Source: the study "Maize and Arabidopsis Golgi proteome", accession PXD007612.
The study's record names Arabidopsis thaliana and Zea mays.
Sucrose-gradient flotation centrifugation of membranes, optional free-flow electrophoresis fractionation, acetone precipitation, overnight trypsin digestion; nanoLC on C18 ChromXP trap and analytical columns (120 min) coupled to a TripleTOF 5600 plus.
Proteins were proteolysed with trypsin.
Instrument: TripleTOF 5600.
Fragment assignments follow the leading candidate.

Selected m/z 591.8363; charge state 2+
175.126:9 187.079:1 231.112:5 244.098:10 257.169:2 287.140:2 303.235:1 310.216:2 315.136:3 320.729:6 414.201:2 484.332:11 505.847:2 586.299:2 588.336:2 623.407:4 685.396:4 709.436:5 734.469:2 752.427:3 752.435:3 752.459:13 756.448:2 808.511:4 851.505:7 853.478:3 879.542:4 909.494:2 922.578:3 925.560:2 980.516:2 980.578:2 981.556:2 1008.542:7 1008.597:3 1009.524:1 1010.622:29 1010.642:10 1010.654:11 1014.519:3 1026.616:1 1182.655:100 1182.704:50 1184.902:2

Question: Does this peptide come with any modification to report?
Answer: No, none to report.

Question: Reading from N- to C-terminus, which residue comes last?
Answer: R, that is, arginine.

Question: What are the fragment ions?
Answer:
175.126  y1
244.098  b3
257.169  y2-NH3
287.140  a4
310.216  internal PLV
315.136  b4
320.729  y5 2+
414.201  b5
484.332  y4
623.407  y5-NH3
752.435  y6-NH3
851.505  y7-NH3
909.494  b9
922.578  y8-NH3
980.578  a10
1008.542  b10
1010.622  y9

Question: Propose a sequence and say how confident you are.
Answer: GDAAVERPLVR
Match confidence: near certain

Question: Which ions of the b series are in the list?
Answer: b3, b4, b5, b9 and b10.

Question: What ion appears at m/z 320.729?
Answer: The ion y5 2+ gives the peak at m/z 320.729; it corresponds to the last 5 residues (RPLVR), charge 2+.